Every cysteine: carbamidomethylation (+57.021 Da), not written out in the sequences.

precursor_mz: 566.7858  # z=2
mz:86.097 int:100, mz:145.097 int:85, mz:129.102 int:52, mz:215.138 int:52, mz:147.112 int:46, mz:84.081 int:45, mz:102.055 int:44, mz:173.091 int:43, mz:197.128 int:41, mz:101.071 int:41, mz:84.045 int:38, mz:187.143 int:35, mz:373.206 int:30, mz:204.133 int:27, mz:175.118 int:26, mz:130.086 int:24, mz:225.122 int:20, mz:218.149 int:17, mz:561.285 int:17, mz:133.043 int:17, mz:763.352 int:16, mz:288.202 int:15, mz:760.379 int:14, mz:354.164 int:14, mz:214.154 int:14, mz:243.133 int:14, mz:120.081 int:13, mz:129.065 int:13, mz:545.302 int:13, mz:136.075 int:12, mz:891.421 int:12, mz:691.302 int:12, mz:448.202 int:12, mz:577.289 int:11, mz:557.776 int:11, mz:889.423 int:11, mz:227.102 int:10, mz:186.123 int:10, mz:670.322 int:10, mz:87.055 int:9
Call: QLSLCGTPEK
Estimated confidence: fairly high
Other contenders: none in contention
Mods: only the fixed ones | Molecular formula: C47H81N13O17S | Calculated mass: 1131.5594 Da | Source protein: Ubiquitin carboxyl-terminal hydrolase 24 (usp24, A0A671UTA1) | Taxon: Sparus aurata | Observed mass: 1131.557 Da | Residues the ladder does not order: Q1-L2, S3-L4, C5-T7, P8-E9
Annotation:
  84.045 immonium E-H2O
  84.081 immonium K-NH3
  86.097 immonium L/I
  101.071 a1
  102.055 immonium E
  129.102 y1-H2O
  130.086 y1-NH3
  133.043 immonium C(cam)
  147.112 y1
  214.154 a2
  225.122 b2-NH3
  373.206 y3
  557.776 precursor-H2O^2
  691.302 y6
  891.421 y8

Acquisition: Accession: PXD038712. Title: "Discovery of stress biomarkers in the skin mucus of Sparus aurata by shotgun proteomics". The origin of the sample is Sparus aurata. The sample: material: skin mucus; treatment: hypoxia. Digestion: trypsin. The instrument was Q Exactive.